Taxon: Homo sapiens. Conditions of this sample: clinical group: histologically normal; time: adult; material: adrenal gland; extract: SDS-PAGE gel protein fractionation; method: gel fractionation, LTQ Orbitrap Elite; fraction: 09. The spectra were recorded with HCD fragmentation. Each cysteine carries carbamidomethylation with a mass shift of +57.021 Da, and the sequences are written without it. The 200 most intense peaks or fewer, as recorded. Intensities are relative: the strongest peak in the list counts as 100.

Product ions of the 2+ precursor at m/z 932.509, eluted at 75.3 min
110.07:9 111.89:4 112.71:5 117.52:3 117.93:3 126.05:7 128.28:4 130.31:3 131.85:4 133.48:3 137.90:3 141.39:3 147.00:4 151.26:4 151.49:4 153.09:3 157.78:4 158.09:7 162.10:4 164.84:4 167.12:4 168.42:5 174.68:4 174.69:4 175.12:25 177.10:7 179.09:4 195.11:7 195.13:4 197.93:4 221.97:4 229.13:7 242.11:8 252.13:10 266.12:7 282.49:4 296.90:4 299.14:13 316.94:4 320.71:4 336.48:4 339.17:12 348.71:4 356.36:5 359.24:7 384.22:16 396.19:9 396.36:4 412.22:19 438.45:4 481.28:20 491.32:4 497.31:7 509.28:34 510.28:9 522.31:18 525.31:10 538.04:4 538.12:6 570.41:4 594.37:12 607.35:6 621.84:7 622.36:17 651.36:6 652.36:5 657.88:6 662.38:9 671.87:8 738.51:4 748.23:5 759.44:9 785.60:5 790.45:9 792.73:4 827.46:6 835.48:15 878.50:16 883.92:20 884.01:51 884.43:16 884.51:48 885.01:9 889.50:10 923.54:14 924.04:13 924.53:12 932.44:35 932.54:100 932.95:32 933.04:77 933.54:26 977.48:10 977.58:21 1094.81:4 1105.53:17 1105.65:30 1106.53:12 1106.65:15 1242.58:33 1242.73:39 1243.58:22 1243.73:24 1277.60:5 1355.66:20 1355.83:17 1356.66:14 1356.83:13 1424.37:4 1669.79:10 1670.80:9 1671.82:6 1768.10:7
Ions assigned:
509.28	b6
175.12	y1
481.28	a6
522.31	y4
622.36	b7
299.14	internal-PGSG
339.17	b4
252.13	b3
525.31	internal-PGSGII
396.19	b5
110.07	imm(H)
510.28	b6 isotope
242.11	internal-PGS
671.87	b13++
359.24	y3
195.11	b2
229.13	y2-NH3
621.84	y10++
177.10	b2-H2O
158.09	y1-NH3
607.35	b12++
651.36	y5
652.36	y5 isotope
167.12	a2
Suggested sequence: PPGSGIIHQVNLEYLAR
Assignment confidence: 99%
Not ruled out: nothing close
Modifications: none; Molecular formula: C84H134N24O24; Bonds covered: 10 of 16; Protein match: Cytoplasmic aconitate hydratase (ACO1, P21399); Taxon: Homo sapiens; Order taken from the database: H8-L12, L15-A16